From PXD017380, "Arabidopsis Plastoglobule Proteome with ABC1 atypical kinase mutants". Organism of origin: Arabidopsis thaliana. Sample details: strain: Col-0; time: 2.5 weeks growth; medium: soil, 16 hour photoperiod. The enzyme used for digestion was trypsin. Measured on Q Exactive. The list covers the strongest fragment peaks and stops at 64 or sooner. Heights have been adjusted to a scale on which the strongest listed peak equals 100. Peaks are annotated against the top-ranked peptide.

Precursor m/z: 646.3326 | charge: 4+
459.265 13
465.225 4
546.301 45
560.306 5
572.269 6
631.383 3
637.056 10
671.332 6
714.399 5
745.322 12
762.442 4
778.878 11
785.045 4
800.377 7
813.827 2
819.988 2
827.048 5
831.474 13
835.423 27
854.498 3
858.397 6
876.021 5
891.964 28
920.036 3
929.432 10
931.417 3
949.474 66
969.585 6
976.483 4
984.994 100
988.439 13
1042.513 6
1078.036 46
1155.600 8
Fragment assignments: {"572.269": "y(4)", "671.332": "y(5) +V", "800.377": "y(6) +E", "931.417": "y(7) +M", "988.439": "y(8) +G", "778.878": "y(13)++", "835.423": "y(14)++ +I", "949.474": "y(16)++ +DI", "984.994": "y(17)++ +A", "1078.036": "y(18)++ +W", "976.483": "y(17)-NH3++"}
Rank 1: VINTWADIINRANLGMEVMHER, 90%
Mods: none; Molecular formula: C111H180N34O33S2; Theoretical neutral mass: 2581.2893 Da; Intensity explained: 59%; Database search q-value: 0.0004; Species: Arabidopsis thaliana; Order taken from the database: V1-T4, D7-I8, N10-L14, M19-R22